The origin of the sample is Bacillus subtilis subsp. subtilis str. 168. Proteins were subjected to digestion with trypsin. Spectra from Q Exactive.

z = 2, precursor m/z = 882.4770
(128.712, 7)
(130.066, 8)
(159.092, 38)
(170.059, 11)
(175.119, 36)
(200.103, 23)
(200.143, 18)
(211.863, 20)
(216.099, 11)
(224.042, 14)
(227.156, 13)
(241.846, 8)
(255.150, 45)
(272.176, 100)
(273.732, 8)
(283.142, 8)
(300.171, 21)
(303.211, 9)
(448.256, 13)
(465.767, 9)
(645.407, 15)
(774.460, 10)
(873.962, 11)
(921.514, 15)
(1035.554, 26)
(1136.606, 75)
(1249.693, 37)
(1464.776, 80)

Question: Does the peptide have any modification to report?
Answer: No modification to report.

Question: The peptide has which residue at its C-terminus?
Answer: Arginine, written R.

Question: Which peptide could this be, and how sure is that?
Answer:
1. WLGGTLTNFETIQKR (secure, 99%)

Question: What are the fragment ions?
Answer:
175.119 y1
303.211 y2
645.407 y5
774.460 y6
921.514 y7
1035.554 y8
1136.606 y9
1249.693 y10
1464.776 y13
300.171 b2
272.176 a2
873.962 parent-NH3^2
216.099 int(TN)
159.092 imm(W)

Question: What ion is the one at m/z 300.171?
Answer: At m/z 300.171: b2, corresponding to the first 2 residues (WL), charge 1+.

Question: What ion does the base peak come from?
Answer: At m/z 272.176 the ion is a2, which denotes the first 2 residues (WL), charge 1+, minus CO.

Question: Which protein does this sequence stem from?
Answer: Small ribosomal subunit protein uS2 (rpsB, P21464), residues 96 to 110.